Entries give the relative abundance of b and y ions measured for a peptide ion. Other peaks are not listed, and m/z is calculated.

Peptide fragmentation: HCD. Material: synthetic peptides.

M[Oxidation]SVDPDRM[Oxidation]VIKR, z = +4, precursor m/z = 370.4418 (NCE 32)
175.119 759 y1
208.653 37 y3++
235.075 53 b2
273.506 31 y6+++
303.214 500 y2
334.143 48 b3
344.199 991 y8+++
382.541 180 y9+++
409.755 215 y6++
416.298 317 y3
449.170 26 b4
467.269 392 y7++
515.366 120 y4
515.795 999 y8++
573.308 239 y9++

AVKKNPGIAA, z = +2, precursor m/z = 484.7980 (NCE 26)
161.092 803 y2
171.113 495 b2
319.703 281 b6++
399.745 999 y8++
404.756 905 b8++
428.250 303 y5
440.274 815 b9++
449.279 424 y9++
638.398 708 b6
670.388 390 y7
798.483 801 y8
808.504 645 b8

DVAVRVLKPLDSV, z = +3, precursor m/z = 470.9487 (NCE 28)
118.086 27 y1
205.118 23 y2
215.103 98 b2
271.158 1 b5++
286.140 12 b3
320.145 3 y3
320.692 1 b6++
385.208 2 b4
513.819 11 y9++
530.282 31 y5
541.309 19 b5
546.350 4 b10++
563.353 65 y10++
598.872 999 y11++
603.864 23 b11++
640.378 6 b6
647.380 15 b12++
648.406 12 y12++
658.377 10 y6
753.462 18 b7
771.461 3 y7
870.529 3 y8
881.557 5 b8

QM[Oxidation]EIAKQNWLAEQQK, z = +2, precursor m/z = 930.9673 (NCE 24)
275.171 369 y2
403.230 357 y3
405.144 273 b3
518.228 329 b4
532.273 999 y4
589.265 209 b5
603.310 932 y5
716.394 735 y6
793.420 249 y13++
1016.516 748 y8
1145.541 346 b9
1258.625 254 b10
1272.670 333 y10
1343.707 289 y11

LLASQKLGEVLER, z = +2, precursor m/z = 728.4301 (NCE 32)
175.119 231 y1
227.175 484 b2
298.213 158 b3
304.162 47 y2
385.245 57 b4
417.246 82 y3
472.282 90 y8++
513.303 59 b5
516.314 177 y4
579.828 306 y10++
615.346 655 y11++
641.398 69 b6
645.357 74 y5
671.888 284 y12++
702.378 858 y6
754.482 135 b7
815.462 999 y7
940.546 51 b9
943.557 595 y8
1071.616 270 y9
1158.648 372 y10
1229.685 442 y11

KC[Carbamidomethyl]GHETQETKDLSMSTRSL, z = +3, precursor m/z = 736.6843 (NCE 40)
110.071 691 imm H
132.102 90 y1
219.134 79 y2
289.133 118 b2
306.632 54 b5++
357.155 48 b6++
375.235 59 y3
421.185 88 b7++
476.283 106 y4
483.213 290 b4
485.706 56 b8++
563.315 286 y5
612.256 155 b5
657.791 84 b11++
694.355 334 y6
713.304 143 b6
781.387 999 y7
841.362 97 b7
894.471 763 y8
970.405 103 b8
1009.498 727 y9
1137.593 122 y10
1238.641 90 y11
1367.683 57 y12

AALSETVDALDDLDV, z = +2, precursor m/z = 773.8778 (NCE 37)
118.086 533 y1
143.081 285 b2
233.113 999 y2
256.166 287 b3
343.198 196 b4
573.288 205 b6
787.383 210 b8
858.420 150 b9

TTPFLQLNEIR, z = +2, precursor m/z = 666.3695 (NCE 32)
203.103 136 b2
288.203 173 y2
386.719 10 y6++
417.246 41 y3
443.261 20 y7++
447.224 10 b4
516.795 22 y8++
531.289 204 y4
560.308 8 b5
565.322 999 y9++
615.846 31 y10++
644.373 361 y5
772.431 590 y6
885.515 824 y7
1032.584 413 y8
1129.636 661 y9

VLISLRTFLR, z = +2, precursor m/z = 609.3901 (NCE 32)
175.119 999 y1
213.160 794 b2
326.244 88 b3
435.271 52 y3
446.772 97 y7++
503.314 163 y8++
536.319 198 y4
559.856 119 y9++
682.461 91 b6
930.577 87 b8
1043.661 548 b9

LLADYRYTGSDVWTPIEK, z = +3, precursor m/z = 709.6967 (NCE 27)
147.113 80 y1
227.175 327 b2
276.155 65 y2
486.292 321 y4
566.288 64 y10++
587.340 86 y5
628.301 100 b11++
773.419 206 y6
857.925 373 y14++
915.439 168 y15++
950.957 999 y16++
987.515 56 y8
1007.499 230 y17++
1255.595 74 b11
1354.664 64 b12